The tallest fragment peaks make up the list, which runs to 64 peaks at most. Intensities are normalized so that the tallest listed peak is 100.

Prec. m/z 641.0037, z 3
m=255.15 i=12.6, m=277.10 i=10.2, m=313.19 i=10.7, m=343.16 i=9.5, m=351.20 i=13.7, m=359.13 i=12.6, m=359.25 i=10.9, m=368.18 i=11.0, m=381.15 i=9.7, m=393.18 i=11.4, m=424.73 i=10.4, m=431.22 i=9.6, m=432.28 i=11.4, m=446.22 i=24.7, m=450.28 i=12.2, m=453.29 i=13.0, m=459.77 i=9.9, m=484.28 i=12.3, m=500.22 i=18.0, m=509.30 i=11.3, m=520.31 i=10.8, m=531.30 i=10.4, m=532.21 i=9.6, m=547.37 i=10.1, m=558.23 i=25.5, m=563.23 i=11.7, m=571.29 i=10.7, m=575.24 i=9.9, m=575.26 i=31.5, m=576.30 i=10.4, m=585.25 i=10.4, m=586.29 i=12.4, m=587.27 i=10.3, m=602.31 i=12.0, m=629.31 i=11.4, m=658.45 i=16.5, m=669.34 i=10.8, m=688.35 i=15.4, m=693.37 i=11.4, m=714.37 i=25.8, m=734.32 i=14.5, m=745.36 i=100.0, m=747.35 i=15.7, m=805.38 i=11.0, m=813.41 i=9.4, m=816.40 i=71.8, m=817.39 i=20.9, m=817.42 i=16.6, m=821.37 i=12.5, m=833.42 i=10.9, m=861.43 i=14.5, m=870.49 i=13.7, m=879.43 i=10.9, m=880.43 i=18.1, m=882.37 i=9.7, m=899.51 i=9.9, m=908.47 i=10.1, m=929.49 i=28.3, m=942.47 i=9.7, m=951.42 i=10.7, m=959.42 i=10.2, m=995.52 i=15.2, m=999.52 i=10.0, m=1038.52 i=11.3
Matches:
- ETC[Propionamide]LITFLLAGIEC[Propionamide]PR, 0.90
Error: +2.3 ppm; Share of listed intensity explained: 34%; Bonds covered: 7 of 15; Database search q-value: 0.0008; Organism: Homo sapiens; Measured neutral mass: 1919.989 Da; Residues whose order the peaks leave open: E1-F7, C14-R16
Assigned peaks:
- 446.22: y3
- 575.26: y4
- 688.35: y5
- 745.36: y6
- 816.40: y7
- 929.49: y8
- 879.43: b7
- 558.23: y4-NH3
- 500.22: b4-H2O
- 861.43: b7-H2O

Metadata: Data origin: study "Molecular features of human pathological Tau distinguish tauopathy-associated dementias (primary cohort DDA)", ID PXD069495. Biological source: Homo sapiens. Sample conditions: material: cerebral cortex; clinical group: Alzheimer disease; extract: sarkosyl-insoluble fraction. The sample was digested using trypsin. MS used: timsTOF Pro.